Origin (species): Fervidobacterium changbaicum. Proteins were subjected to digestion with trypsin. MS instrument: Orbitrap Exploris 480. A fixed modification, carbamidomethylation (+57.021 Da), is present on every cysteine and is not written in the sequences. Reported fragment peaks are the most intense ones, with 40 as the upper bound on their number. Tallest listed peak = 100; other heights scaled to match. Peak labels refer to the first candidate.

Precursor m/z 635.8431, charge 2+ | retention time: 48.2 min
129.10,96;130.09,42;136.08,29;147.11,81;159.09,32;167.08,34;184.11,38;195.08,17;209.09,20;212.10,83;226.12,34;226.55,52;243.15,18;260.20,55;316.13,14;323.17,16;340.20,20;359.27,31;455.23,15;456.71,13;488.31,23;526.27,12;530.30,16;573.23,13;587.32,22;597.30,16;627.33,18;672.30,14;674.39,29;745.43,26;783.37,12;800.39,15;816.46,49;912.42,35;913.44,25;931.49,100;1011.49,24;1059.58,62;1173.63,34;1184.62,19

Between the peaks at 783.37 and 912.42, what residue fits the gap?
The gap amounts to 129.05; the matching residue is glutamate (E) at residue mass 129.04.

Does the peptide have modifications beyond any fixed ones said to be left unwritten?
None to report.

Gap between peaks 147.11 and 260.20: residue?
Delta = 113.09; match: leucine or isoleucine (L/I) (residue mass 113.08).

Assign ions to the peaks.
ion	m/z
y_1-H2O	129.10
y_1-NH3	130.09
y_1	147.11
immonium W	159.09
a_2	184.11
b_2-NH3	195.08
b_2	212.10
internal NK	243.15
y_2	260.20
internal WE	316.13
b_3-NH3	323.17
b_3	340.20
y_3	359.27
b_4	455.23
b_8++	456.71
y_4	488.31
b_5	526.27
y_9++	530.30
y_10++	587.32
b_6	597.30
prec-NH3++	627.33
y_5	674.39
y_6	745.43
b_7	783.37
y_7	816.46
b_8	912.42
y_8	931.49
b_9	1011.49
y_9	1059.58
y_10	1173.63

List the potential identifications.
PNKDAAWEVLK, probability 0.99

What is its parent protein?
ABC transporter substrate-binding protein (CBS1_05495, A0ABX5QRX1), residues 304 to 314.

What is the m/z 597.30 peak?
You are looking at b_6 at m/z 597.30, which corresponds to the first 6 residues (PNKDAA), charge 1+.